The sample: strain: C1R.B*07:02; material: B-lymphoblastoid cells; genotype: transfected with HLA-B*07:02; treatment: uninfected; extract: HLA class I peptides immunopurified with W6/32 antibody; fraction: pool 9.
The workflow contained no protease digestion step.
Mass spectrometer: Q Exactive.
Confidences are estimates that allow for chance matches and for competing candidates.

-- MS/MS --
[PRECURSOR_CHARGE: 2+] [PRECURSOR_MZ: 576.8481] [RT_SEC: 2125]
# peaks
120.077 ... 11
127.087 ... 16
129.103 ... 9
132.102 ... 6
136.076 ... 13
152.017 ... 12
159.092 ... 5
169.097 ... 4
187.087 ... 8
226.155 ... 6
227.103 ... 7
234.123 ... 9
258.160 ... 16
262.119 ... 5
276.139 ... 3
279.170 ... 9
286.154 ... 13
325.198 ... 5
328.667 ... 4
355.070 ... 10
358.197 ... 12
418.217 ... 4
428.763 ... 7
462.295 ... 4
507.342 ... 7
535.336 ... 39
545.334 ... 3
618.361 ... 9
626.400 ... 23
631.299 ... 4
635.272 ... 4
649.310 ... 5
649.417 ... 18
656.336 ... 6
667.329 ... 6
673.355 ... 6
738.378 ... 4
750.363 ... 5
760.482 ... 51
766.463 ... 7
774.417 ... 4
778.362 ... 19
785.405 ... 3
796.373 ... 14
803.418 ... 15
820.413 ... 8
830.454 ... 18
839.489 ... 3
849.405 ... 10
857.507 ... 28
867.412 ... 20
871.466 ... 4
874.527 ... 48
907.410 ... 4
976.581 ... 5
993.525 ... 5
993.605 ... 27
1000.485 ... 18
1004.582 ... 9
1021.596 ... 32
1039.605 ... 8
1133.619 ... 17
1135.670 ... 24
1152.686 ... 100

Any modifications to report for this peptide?
No modification to report.

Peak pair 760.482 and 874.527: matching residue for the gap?
gap=114.045; residue=asparagine (N); residue mass=114.043

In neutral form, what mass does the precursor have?
Using (m/z − 1.00728) × 2, the mass is 1151.682 Da.

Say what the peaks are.
132.102 [y1 +L], 279.170 [y2 +F], 618.361 [y5 +PKN], 169.097 [b2 +AP], 325.198 [b3 +R], 535.336 [b5 +PL], 760.482 [b7 +PK], 874.527 [b8 +N], 1021.596 [b9 +F], 857.507 [b8-17], 428.763 [b8-18^2], 507.342 [a5], 993.605 [a9], 1152.686 [prec]

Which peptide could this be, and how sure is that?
{"APRPLPKNFL": "very strong, 99%"}